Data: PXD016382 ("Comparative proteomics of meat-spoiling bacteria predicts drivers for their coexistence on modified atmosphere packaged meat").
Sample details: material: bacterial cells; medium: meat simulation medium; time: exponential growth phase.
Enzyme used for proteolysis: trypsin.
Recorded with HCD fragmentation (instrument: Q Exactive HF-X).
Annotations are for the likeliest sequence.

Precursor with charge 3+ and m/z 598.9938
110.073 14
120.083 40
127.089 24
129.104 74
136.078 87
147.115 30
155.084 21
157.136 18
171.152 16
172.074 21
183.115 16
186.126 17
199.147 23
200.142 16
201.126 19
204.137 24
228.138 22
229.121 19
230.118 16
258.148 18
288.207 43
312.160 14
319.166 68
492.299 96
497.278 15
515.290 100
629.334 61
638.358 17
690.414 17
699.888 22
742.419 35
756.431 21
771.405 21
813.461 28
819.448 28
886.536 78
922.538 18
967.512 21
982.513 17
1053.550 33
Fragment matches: immonium F at 120.083 | y1-H2O at 129.104 | immonium Y at 136.078 | y1 at 147.115 | b2 at 186.126 | int IN-CO at 200.142 | y2 at 204.137 | int IN at 228.138 | int TGA at 230.118 | y5(2+) at 258.148 | int PVN(+0.98) at 312.160 | y3 at 319.166 | y5 at 515.290 | y6 at 629.334 | y7 at 742.419 | y8 at 813.461 | b9 at 819.448 | b10 at 982.513 | b11 at 1053.550
Interpretation: GKTGVFTGAYAINPVN(+0.98)GK (firm)
Error: +15.8 ppm; Matched intensity: 57%; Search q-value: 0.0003; Protein match: Leucine--tRNA ligase (leuS, A0AAW8RHJ0); Protein's organism: Carnobacterium divergens; Neutral mass: 1793.960 Da